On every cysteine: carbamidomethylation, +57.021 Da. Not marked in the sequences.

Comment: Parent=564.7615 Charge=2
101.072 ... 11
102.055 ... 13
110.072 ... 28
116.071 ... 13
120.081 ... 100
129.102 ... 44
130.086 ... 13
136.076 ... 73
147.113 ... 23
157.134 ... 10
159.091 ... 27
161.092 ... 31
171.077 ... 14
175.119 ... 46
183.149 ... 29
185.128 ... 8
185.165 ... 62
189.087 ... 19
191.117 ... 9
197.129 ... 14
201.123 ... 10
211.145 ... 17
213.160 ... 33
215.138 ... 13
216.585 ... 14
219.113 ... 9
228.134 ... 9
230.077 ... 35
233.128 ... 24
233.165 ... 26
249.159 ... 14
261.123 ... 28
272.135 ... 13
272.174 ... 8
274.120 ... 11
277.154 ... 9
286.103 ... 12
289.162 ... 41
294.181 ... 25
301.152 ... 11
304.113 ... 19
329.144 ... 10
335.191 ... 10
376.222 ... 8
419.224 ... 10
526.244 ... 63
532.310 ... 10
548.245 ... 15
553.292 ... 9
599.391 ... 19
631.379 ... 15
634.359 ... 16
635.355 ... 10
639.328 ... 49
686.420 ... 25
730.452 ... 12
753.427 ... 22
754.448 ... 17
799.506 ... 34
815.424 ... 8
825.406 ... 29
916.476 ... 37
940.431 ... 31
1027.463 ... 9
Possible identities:
1. TSDWLGYMR (confident, 99%)
Theoretical neutral mass: 1127.5070 Da | Cleavages seen: 6 of 8 | From protein: Phosphofurin acidic cluster sorting protein 1 (PACS1, Q6VY07) | Measured neutral mass: 1127.508 Da
Peak identities: 175.12 is y1, 526.24 is y4, 639.33 is y5, 825.41 is y6, 940.43 is y7, 1027.46 is y8, 189.09 is b2, 304.11 is b3, 171.08 is b2-H2O, 286.10 is b3-H2O, 161.09 is a2, 136.08 is imm. Y, 159.09 is imm. W

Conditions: Origin (species): Homo sapiens. Conditions of this sample: material: brain tissue; clinical group: idiopathic Parkinson's disease. Digestion: trypsin. Precursors were fragmented using HCD; instrument: Q Exactive HF.